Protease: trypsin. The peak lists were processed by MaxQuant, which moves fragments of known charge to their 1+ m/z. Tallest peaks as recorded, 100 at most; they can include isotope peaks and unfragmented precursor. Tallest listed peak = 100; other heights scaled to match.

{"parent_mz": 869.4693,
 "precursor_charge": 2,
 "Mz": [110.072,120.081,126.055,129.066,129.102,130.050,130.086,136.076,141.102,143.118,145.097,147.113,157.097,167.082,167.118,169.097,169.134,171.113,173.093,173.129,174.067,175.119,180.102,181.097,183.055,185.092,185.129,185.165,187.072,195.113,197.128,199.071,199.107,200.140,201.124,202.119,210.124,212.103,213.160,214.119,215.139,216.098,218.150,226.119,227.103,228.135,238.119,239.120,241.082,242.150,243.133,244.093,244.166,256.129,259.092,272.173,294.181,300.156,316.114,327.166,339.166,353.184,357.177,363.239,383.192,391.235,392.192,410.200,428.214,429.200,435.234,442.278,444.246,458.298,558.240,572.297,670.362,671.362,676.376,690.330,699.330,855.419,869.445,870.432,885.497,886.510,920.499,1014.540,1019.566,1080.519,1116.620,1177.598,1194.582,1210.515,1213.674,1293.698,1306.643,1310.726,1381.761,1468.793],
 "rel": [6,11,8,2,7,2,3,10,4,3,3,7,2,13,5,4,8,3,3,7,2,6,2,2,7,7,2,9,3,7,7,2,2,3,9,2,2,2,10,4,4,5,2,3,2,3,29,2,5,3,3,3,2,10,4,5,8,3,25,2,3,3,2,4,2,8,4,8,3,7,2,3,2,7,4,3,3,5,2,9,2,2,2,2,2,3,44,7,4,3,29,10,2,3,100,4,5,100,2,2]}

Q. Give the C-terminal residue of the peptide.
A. The residue is arginine (R).

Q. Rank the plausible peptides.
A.
#1 ATPSAPPPVPFLQYPR: high

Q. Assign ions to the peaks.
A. y11 1310.73, y10 1213.67, y7 920.50, int(PSA-H2O) 238.12, y9 1116.62, int(PS-H2O) 167.08, immonium F 120.08, int(PSA) 256.13, immonium Y 136.08, int(PPV) 294.18, int(PPPV) 391.24, int(PV-CO) 169.13, b5-H2O 410.20, int(PP) 195.11, int(PV) 197.13, int(PS) 185.09, y1 175.12, y2 272.17, int(PP-CO) 167.12, int(AP) 169.10, y11-NH3 1293.70, int(AP-CO) 141.10, y8 1019.57, int(TP-CO) 171.11, a3 242.15, b2 173.09, b5 428.21, b4-H2O 339.17, int(PSAP) 353.18, a2 145.10, int(TP) 199.11, y13 1468.79, b4 357.18, int(PS-CO) 157.10, y12 1381.76, y3 435.23, int(PSA-H2O)+i 239.12, int(TP-H2O) 181.10, y5 676.38